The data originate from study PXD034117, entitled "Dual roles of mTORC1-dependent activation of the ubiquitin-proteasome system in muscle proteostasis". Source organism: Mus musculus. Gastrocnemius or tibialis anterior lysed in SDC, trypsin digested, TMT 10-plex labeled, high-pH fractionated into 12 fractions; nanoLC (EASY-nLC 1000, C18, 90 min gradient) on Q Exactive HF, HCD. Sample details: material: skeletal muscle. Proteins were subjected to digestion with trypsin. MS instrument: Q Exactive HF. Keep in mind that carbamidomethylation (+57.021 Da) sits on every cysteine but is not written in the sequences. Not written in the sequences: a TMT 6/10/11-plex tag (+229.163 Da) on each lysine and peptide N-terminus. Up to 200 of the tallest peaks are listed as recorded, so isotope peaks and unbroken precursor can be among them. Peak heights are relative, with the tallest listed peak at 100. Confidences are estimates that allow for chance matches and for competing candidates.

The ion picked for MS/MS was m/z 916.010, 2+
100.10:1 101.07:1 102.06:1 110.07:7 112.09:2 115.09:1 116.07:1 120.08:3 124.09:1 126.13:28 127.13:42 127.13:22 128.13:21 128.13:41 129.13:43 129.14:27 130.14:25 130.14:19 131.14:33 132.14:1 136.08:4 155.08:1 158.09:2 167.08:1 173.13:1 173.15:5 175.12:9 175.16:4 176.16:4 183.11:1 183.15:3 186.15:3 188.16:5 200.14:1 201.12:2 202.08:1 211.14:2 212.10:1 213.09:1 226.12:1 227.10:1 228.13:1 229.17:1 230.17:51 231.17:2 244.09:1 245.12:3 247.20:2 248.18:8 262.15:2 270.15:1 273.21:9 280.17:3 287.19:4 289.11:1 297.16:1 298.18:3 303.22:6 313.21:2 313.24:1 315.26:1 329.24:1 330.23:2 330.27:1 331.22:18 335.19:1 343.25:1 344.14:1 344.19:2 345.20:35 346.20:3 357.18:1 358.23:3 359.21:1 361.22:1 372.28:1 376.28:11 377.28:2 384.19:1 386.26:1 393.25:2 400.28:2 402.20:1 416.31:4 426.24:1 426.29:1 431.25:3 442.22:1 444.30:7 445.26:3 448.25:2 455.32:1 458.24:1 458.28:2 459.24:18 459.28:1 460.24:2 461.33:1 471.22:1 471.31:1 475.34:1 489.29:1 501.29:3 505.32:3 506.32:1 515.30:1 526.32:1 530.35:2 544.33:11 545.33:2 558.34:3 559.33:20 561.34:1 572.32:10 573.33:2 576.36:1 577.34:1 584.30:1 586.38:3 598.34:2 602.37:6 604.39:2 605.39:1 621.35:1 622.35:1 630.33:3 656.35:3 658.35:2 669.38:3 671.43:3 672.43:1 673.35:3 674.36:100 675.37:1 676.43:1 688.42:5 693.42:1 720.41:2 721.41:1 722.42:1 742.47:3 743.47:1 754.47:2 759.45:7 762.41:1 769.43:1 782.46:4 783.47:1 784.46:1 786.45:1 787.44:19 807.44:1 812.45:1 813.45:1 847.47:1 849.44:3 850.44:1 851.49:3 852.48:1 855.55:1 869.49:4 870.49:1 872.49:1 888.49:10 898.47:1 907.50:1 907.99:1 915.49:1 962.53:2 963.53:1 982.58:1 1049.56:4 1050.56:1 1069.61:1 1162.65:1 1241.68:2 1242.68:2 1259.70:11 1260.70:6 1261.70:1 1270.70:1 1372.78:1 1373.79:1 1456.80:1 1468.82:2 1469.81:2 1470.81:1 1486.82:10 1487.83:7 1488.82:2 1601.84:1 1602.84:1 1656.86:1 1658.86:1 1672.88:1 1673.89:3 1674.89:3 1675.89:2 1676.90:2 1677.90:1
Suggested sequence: N[Deamidated]NLPISISSNISVSR [0.99]
Modifications: deamidation on N1
Calculated monoisotopic mass: 1830.0050 Da
Matched intensity: 58%
Bond coverage: 14 of 14
From protein: Titin (Ttn, A2ASS6)
Protein positions: 34959-34973
Precursor neutral mass: 1830.005 Da
Ions assigned: {"175.12": "y1+", "262.15": "y2+", "361.22": "y3+", "448.25": "y4+", "561.34": "y5+", "675.37": "y6+", "762.41": "y7+", "849.44": "y8+", "962.53": "y9+", "1049.56": "y10+", "1162.65": "y11+", "1259.70": "y12+", "1372.78": "y13+", "1486.82": "y14+", "345.20": "b1+", "459.24": "b2+", "572.32": "b3+", "669.38": "b4+", "782.46": "b5+", "869.49": "b6+", "982.58": "b7+", "1069.61": "b8+", "1270.70": "b10+", "158.09": "y1-NH3+", "245.12": "y2-NH3+", "344.19": "y3-NH3+", "658.35": "y6-NH3+", "1241.68": "y12-H2O+", "621.35": "y12-H2O++", "1468.82": "y14-H2O+", "442.22": "b2-NH3+", "851.49": "b6-H2O+", "431.25": "a2+", "544.33": "a3+", "754.47": "a5+", "907.50": "prec-NH3++", "280.17": "internal PIS-H2O", "289.11": "internal SSN", "298.18": "internal PIS", "402.20": "internal ISSN", "112.09": "immonium R-NH3", "230.17": "intact tag", "126.13": "reporter ion", "127.13": "reporter ion", "127.13": "reporter ion", "128.13": "reporter ion", "128.13": "reporter ion", "129.13": "reporter ion", "129.14": "reporter ion", "130.14": "reporter ion", "130.14": "reporter ion", "131.14": "reporter ion", "132.14": "reporter ion isotope", "231.17": "intact tag isotope", "346.20": "b1+ isotope", "460.24": "b2+ isotope", "545.33": "a3+ isotope", "573.33": "b3+ isotope", "783.47": "b5+ isotope", "850.44": "y8+ isotope", "963.53": "y9+ isotope", "1050.56": "y10+ isotope", "1242.68": "y12-H2O+ isotope", "1260.70": "y12+ isotope", "1261.70": "y12+ 2nd isotope", "1373.79": "y13+ isotope", "1469.81": "y14-H2O+ isotope", "1470.81": "y14-H2O+ 2nd isotope", "1487.83": "y14+ isotope", "1488.82": "y14+ 2nd isotope"}